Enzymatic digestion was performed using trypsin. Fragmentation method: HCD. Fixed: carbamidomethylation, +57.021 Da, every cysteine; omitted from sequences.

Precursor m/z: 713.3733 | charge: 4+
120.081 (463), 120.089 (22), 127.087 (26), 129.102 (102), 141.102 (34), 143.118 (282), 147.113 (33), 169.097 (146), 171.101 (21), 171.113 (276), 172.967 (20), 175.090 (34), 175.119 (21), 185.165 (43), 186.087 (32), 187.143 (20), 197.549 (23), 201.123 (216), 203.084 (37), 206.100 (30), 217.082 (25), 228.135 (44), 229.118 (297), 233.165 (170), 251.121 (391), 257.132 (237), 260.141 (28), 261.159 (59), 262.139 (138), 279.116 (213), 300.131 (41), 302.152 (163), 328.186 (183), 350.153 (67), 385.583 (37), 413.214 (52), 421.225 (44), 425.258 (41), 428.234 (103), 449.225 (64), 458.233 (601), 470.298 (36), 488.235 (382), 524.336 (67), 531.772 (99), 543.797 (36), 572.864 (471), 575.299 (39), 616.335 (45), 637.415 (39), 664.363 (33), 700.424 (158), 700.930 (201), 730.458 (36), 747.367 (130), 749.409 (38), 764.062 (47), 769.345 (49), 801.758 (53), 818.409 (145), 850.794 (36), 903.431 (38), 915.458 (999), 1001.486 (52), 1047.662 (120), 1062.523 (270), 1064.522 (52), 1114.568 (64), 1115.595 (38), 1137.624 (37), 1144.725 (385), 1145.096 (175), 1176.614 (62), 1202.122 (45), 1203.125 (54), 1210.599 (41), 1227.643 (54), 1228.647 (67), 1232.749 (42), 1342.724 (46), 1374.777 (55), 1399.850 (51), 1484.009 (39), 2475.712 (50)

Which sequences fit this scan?
#1 VAMFLTDSNNIKEVLLFPAMKPEDK (prob. 99%)

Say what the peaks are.
147.11 (y1+) | 262.14 (y2+) | 488.24 (y4+) | 616.34 (y5+) | 747.37 (y6+) | 818.41 (y7+) | 915.46 (y8+) | 458.23 (y8++) | 1062.52 (y9+) | 531.77 (y9++) | 1145.10 (y20++) | 171.11 (b2+) | 302.15 (b3+) | 449.23 (b4+) | 129.10 (y1-H2O+) | 143.12 (a2+) | 421.23 (a4+) | 141.10 (int(PA-CO)) | 169.10 (int(PA)) | 175.09 (int(AM-CO)) | 201.12 (int(EV-CO)) | 203.08 (int(AM)) | 217.08 (int(TD)) | 228.14 (int(NI)) | 229.12 (int(EV)) | 233.17 (int(FL-CO)) | 251.12 (int(MF-CO)) | 260.14 (int(MK)) | 261.16 (int(FL)) | 279.12 (int(MF)) | 350.15 (int(AMF)) | 428.23 (int(PAMK)) | 470.30 (int(IKEV)) | 120.08 (Imm-F)

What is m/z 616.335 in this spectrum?
Peak at m/z 616.335, assigned y5+: the last 5 residues (KPEDK), charge 1+.

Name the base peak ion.
What appears at m/z 915.458 is y8+, namely the last 8 residues (PAMKPEDK), charge 1+.